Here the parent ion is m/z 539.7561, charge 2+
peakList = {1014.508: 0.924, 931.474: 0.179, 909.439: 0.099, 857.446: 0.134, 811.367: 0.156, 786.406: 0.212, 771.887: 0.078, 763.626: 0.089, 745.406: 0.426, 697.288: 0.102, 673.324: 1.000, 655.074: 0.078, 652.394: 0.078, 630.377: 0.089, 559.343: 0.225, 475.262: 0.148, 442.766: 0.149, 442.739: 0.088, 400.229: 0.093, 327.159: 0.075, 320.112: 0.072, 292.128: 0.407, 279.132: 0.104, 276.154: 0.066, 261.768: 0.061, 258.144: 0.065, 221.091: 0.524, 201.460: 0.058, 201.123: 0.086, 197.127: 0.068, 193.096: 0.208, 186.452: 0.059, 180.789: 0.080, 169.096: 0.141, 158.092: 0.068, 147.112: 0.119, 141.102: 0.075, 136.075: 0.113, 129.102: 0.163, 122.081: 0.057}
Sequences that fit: {"M[+15.9949]GEDAGLLEK": "99%"}
Calculated mass: 1077.5012 Da; Error: -3.3 ppm; Cleavages seen: 6 of 9; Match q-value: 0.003; Measured neutral mass: 1077.498 Da; Order taken from the database: G2-E3, G6-L8
Interpreted peaks: y1-H2O 129.10; y1 147.11; y2-H2O 258.14; y2 276.15; y5 559.34; y6 630.38; y7 745.41; y9 931.47

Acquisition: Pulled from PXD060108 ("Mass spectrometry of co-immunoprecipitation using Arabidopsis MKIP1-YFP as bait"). Source organism: Arabidopsis thaliana. Experimental condition: strain: Col-0; extract: anti-YFP co-immunoprecipitate. Digestion enzyme: trypsin. The measurements were made on Q Exactive. These are deconvoluted peaks, so an ion of higher charge, the precursor included, can appear at its 1+ m/z.